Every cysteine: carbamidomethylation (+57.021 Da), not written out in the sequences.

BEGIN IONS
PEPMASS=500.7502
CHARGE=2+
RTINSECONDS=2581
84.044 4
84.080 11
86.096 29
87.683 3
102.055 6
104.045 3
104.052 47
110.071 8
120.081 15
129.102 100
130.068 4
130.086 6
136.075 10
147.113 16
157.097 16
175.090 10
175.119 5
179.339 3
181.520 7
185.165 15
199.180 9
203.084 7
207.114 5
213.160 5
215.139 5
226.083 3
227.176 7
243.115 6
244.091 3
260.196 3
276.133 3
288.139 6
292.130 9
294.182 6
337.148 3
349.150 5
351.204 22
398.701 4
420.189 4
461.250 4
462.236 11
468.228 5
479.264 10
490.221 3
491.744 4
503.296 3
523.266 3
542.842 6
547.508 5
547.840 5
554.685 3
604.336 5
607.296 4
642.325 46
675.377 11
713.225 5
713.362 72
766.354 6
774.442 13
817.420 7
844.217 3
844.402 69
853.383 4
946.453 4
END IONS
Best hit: GVMAYQGFK, 99%
Monoisotopic mass: 999.4848 Da
Share of listed intensity explained: 69%
Cleavages seen: 7 of 8
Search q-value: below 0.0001
Protein match: Alveolin domain containing intermediate filament IMC3 (ALV3, A0A125YIN2)
Position in protein: 444-452
Taxon: Toxoplasma gondii
Order not shown by the fragments: G1-V2
Assignments:
84.044,immonium Q-NH3
84.080,immonium K-NH3
104.052,immonium M
120.081,immonium F
129.102,a(2)
130.086,y(1)-NH3
136.075,immonium Y
147.113,y(1)
157.097,b(2)
175.090,int MA-CO
203.084,int MA
288.139,b(3)
292.130,int YQ
294.182,y(2)
349.150,int YQG
351.204,y(3)
420.189,int AYQG
461.250,y(4)-H2O
462.236,y(4)-NH3
479.264,y(4)
491.744,p-H2O^2+
642.325,y(5)
713.362,y(6)
844.402,y(7)

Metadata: Origin (species): Toxoplasma gondii ME49. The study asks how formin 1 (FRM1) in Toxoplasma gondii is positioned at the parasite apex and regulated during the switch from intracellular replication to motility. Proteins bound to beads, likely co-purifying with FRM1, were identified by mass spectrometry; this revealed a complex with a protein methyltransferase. Sample conditions: strain: ME49; extract: in-gel tryptic digest. Proteolytic enzyme: trypsin. For these measurements the instrument was Orbitrap Eclipse.